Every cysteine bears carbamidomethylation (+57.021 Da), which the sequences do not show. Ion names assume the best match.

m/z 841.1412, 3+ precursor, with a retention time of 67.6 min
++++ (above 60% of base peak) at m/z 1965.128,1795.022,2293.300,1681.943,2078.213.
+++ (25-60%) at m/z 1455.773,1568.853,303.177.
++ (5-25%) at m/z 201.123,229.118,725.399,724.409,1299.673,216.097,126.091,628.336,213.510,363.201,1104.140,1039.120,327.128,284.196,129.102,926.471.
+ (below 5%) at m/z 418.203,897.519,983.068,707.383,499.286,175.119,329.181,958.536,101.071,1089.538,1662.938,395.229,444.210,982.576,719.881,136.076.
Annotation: 1965.128 y_17, 2293.300 y_20, 2078.213 y_18, 303.177 y_3, 201.123 a_2, 229.118 b_2, 724.409 y_7, 216.097 internal-SQ, 897.519 y_16^2, 983.068 y_17^2, 707.383 y_7-17, 175.119 y_1, 329.181 internal-SQL, 101.071 Q immonium, 1662.938 y_15-18, 444.210 b_4, 136.076 Y immonium
Peptide call: VESQLK(carb)ILIRPLYSNPPLNGAR [low, 40%]
Measured neutral mass: 2520.402 Da

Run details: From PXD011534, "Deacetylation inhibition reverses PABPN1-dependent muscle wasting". The sample material stems from Mus musculus. Conditions of this sample: genotype: PABPN1 knockdown (shRNA); extract: acetyl-lysine peptide enrichment. Digested with trypsin. Instrument used: Q Exactive.